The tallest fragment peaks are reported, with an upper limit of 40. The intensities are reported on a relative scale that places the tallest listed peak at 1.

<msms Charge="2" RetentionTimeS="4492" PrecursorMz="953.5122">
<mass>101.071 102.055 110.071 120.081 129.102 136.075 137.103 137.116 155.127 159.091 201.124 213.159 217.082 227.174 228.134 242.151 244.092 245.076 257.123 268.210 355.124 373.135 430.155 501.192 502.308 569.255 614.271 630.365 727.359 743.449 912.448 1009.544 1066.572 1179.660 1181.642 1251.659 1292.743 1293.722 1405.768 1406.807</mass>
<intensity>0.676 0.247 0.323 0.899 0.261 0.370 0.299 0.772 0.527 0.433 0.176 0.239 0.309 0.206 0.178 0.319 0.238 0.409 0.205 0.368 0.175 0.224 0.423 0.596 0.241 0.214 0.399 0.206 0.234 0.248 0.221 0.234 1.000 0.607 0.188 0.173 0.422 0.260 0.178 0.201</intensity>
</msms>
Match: DEQGALLLGHELQSFLK[+8.0142] (confidence 0.99)
Modified residues: a heavy SILAC label on K17
Chemical formula: C79[13C]6H136N20[15N]2O27
Calculated mass: 1905.0087 Da
Explained intensity: 74%
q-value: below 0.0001
Protein: HMG domain-containing protein 4 (HMGXB4, Q9UGU5)
Taxon: Homo sapiens
Fragment assignments: 101.071 immonium Q, 102.055 immonium E, 110.071 immonium H, 120.081 immonium F, 137.116 y1-H2O, 155.127 y1, 217.082 a2, 227.174 internal LL, 242.151 internal LQ, 245.076 b2, 257.123 internal QGA, 268.210 y2, 355.124 b3-H2O, 373.135 b3, 430.155 b4, 501.192 b5, 502.308 y4, 614.271 b6, 630.365 y5, 727.359 b7, 743.449 y6, 1009.544 y8, 1066.572 y9, 1179.660 y10, 1292.743 y11

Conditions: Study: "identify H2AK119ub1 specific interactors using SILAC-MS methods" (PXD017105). The sample derives from Homo sapiens. The study seeks nuclear proteins that bind specifically to nucleosomes carrying H2A lysine 119 monoubiquitination. Immobilised unmodified H2A or H2AK119ub1 mononucleosomes were incubated with SILAC light or heavy 293T nuclear extracts, and the pull-downs were combined and analysed in forward and label-swapped reverse experiments, each in duplicate. SILAC-labelled 293T nuclear extract; pull-down with biotinylated H2A or H2AK119ub1 mononucleosomes on streptavidin beads; light and heavy eluates combined, in-gel digested; nano-LC-MS/MS on Easy nLC 1000 with Q Exactive. The enzyme used for digestion was trypsin. Instrument = Q Exactive; fragmentation = HCD.